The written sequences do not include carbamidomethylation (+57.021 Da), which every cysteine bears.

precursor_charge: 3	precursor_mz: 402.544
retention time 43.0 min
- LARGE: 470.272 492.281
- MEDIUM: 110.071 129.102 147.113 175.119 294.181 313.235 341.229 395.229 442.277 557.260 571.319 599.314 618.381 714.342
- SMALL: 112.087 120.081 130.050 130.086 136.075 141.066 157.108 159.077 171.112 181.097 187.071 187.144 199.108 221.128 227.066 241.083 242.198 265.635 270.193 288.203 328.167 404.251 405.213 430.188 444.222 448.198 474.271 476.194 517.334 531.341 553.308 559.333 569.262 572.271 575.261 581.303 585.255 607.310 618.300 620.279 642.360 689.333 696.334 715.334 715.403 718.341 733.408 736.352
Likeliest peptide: RLAEEDPTFK
Posterior probability: 99%
Alternative assignments: none in contention
Chemical formula: C53H84N14O18
Monoisotopic mass: 1204.6088 Da
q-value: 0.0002
Observed mass: 1204.610 Da
Termini: one end was not made by the enzyme
Annotation:
147.113  y1 +K
294.181  y2 +F
395.229  y3 +T
492.281  y4 +P
607.310  y5 +D
736.352  y6 +E
270.193  b2 +RL
341.229  b3 +A
470.272  b4 +E
599.314  b5 +E
714.342  b6 +D
129.102  y1-18
130.086  y1-17
474.271  y4-18
718.341  y6-18
581.303  b5-18
696.334  b6-18
242.198  a2
313.235  a3
442.277  a4
571.319  a5
171.112  int(PT-28)
181.097  int(PT-18)
199.108  int(PT)
112.087  Imm-R-17
120.081  Imm-F

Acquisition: Cleavage enzyme: trypsin. Note that the instrument was Orbitrap Exploris 480.